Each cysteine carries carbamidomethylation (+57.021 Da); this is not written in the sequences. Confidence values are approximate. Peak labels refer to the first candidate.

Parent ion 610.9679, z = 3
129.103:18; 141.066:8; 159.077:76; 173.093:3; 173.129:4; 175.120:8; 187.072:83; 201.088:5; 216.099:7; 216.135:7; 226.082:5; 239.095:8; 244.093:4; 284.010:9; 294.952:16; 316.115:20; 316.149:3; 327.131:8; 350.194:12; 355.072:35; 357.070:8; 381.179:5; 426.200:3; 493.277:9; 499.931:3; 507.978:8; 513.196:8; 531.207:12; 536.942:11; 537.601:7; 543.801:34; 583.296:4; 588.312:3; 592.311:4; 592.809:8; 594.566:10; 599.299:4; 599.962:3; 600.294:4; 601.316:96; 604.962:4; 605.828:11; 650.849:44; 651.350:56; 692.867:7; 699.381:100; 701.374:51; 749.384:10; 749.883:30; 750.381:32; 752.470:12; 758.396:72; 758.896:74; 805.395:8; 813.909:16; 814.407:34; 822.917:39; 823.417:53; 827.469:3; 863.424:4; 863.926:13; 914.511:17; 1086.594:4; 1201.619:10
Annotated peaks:
y1 +R 175.120
y6 699.381
y6 2+ 350.194
y7 +K 827.469
y8 +S 914.511
y9 2+ +A 493.277
y10 +T 1086.594
y10 2+ 543.801
y11 +D 1201.619
y11 2+ 601.316
y12 2+ +V 650.849
y13 2+ +T 701.374
y14 2+ +N 758.396
y15 2+ +E 822.917
b2 +DA 187.072
b3 +E 316.115
b5 +NT 531.207
y11-H2O 2+ 592.311
y13-NH3 2+ 692.867
y14-H2O 2+ 749.384
y14-NH3 2+ 749.883
y15-H2O 2+ 813.909
y15-NH3 2+ 814.407
b5-H2O 513.196
a2 159.077
parent-H2O 3+ 604.962
internal-TA 173.093
internal-AE 201.088
internal-NT 216.099
internal-SK 216.135
internal-EN-H2O 226.082
internal-EN 244.093
internal-TVD 316.149
y12 2+ iso1 651.350
y14-NH3 2+ iso1 750.381
y14 2+ iso1 758.896
y15 2+ iso1 823.417
Peptide matches:
* DAENTVDTASKPGLQER (very strong, 99%)
Mods: none
Theoretical neutral mass: 1829.8755 Da
Share of listed intensity explained: 82%
Source protein: Tubby-related protein 3 (TULP3, O75386)
Residues: 111-127
Species: Homo sapiens
Measured neutral mass: 1829.882 Da
Order not fixed by the main ion series: D1-A2, P12-E16

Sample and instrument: The biological source of the sample is Homo sapiens. Ion dissociation was performed by HCD.